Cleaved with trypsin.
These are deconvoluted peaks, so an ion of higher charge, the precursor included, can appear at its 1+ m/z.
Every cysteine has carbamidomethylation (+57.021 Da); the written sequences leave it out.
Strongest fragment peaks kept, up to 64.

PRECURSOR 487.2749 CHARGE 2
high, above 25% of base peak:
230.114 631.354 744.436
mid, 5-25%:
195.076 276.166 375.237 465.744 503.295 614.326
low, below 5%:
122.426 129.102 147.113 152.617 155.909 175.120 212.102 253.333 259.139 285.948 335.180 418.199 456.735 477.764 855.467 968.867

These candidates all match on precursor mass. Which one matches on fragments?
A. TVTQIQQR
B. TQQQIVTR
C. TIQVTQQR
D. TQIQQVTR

Selected: D, TQIQQVTR.

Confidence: near certain, 99%
Fragment ions:
175.120,y1
212.102,b2-H2O
230.114,b2
259.139,y2-NH3
276.166,y2
375.237,y3
503.295,y4
614.326,y5-NH3
631.354,y5
744.436,y6
855.467,y7-NH3